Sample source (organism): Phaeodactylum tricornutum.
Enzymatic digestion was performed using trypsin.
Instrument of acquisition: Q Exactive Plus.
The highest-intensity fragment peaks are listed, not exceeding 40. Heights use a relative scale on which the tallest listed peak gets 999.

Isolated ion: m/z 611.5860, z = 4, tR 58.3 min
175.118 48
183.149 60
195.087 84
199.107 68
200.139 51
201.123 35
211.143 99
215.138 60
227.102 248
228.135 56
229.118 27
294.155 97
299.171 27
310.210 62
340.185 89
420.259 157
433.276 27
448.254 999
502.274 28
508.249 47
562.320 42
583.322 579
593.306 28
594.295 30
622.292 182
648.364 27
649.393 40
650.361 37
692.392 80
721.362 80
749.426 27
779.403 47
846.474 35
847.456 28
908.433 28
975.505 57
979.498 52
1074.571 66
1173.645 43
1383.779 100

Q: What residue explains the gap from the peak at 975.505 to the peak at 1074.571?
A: Here the gap is 99.066, a match for valine (V) with its residue mass of 99.068.

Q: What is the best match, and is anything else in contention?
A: GHVVDNVPEIPLVVENAVESAKK
Probability correct: 99%

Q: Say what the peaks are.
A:
- 195.087: b2
- 294.155: b3
- 310.210: int PLV
- 340.185: int PEI
- 433.276: y4
- 508.249: b5
- 562.320: y5
- 594.295: a6
- 622.292: b6
- 649.393: int PEIPLV
- 692.392: y13^2
- 721.362: b7
- 846.474: y8
- 847.456: b16-18^2
- 975.505: y9
- 1074.571: y10
- 1173.645: y11
- 1383.779: y13